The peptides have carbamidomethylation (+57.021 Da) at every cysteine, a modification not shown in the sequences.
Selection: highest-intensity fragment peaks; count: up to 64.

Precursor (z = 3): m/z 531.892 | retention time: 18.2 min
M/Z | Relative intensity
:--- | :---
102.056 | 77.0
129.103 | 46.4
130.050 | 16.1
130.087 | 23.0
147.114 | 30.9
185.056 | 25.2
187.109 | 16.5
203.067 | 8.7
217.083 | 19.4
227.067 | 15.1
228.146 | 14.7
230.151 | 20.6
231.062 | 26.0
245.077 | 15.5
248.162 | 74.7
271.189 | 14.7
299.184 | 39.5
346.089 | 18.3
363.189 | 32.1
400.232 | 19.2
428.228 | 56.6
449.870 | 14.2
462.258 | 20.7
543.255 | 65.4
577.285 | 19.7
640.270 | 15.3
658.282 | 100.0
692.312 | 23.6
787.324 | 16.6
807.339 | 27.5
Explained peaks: y1 at 147.114; y2 at 248.162; y3 at 363.189; y4 at 462.258; y5 at 577.285; y6 at 692.312; y7 at 807.339; b2 at 228.146; b3 at 299.184; b4 at 428.228; b5 at 543.255; b6 at 658.282; b7 at 787.324; y1-H2O at 129.103; y1-NH3 at 130.087; y2-H2O at 230.151; b6-H2O at 640.270; a3 at 271.189; a4 at 400.232; internal DD-CO at 203.067; internal DT at 217.083; internal ED-H2O at 227.067; internal DD at 231.062; internal ED at 245.077; internal DDD at 346.089; Imm-E at 102.056
Peptide: RAAEDDEDDDVDTK
Match probability: 0.99
Competing matches: none in contention
Modified residues: none
Formula: C61H96N18O32
Calculated mass: 1592.6438 Da
Neutral mass: 1592.654 Da

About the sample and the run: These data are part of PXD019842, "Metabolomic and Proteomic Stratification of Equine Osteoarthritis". Material from Equus caballus was analysed. Sample details: material: synovial fluid; extract: ProteoMiner depleted. enzyme=trypsin. Run on Q Exactive.